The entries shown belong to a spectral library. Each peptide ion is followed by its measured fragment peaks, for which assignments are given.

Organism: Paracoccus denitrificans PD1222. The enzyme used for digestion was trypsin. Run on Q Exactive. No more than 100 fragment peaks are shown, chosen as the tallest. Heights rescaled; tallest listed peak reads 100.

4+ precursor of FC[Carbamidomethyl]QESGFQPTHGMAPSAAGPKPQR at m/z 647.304
178.064:2
183.149:2
187.071:3
191.118:6
200.102:2 AAG internal
204.134:3
205.097:6
213.087:8
217.099:2
218.149:2
230.114:6 SAA internal
231.097:2
240.098:2
242.150:6
246.157:3
249.122:3
258.108:8
274.120:5 SGF-H2O internal
275.102:5
275.172:3
277.118:9
280.111:13 a2
289.096:7
291.080:10
292.129:9 SGF internal
302.111:2
308.107:28 b2
310.106:3
317.193:2
320.124:25
328.114:3
341.703:7 y6++
345.151:2
367.125:2
372.188:7
377.223:3 y7++
378.166:6
385.135:8
388.230:6
393.181:2
400.231:10 y3
418.138:2 C[Carbamidomethyl]QE internal
421.172:2 ESGF internal
422.711:2
436.164:3 b3
449.165:9
468.911:3 y14+++
491.250:2
504.211:7
504.784:15 y10++
505.207:3
517.273:7
532.205:8
534.943:10 y16+++
540.302:3 y11++
547.252:2
550.216:9
566.279:3
571.954:6
595.268:5 PTHGMA internal
602.280:3
606.286:9
608.212:2
625.377:8 y5
629.359:2
630.355:3
634.333:15 y13++
637.789:2
638.289:6
645.657:3 y19+++
660.246:2
674.671:13 y20+++
682.401:12 y6
690.344:6
702.862:11 y14++
711.678:6
717.681:7 y21+++
718.024:10
718.350:5
743.369:100
753.439:3 y7
754.368:3
754.699:15
755.024:14
755.369:12
760.701:3
773.333:2
800.385:3
801.914:27 y16++
824.464:2
844.418:38
857.423:6 y17-NH3++
882.372:2
955.443:7
973.459:25
1008.557:15 y10
1011.509:6 y20++
1079.598:3 y11
1254.518:2
1267.668:3 y13
Chance of being right: 0.99

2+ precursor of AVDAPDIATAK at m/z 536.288
129.103:2 y1-H2O
143.118:100 a2
147.113:3 y1
159.077:3 DA-CO internal
171.113:38 b2
187.071:3 DA internal
197.128:2
213.087:6 PD internal
214.155:1
215.103:5 VD internal
218.150:3 y2
258.109:1
284.124:1 DAP internal
286.140:30 b3
298.177:2
299.064:1
314.135:2
319.198:9 y3
326.172:5 PDI internal
329.181:3 a4
357.177:2 b4
358.204:5 y7++
369.214:1
372.224:1 y4-H2O
390.235:8 y4
397.207:4 APDI internal
399.152:2 DAPD internal
480.244:3
494.225:1
498.256:1 PDIAT internal
503.319:9 y5
512.234:2
551.285:3
569.297:2 PDIATA internal
583.274:2
618.343:2 y6
666.310:1
684.322:2
697.387:2 y7-H2O
715.399:29 y7
786.435:9 y8
883.452:2 y9-H2O
901.464:26 y9
Chance of being right: 0.99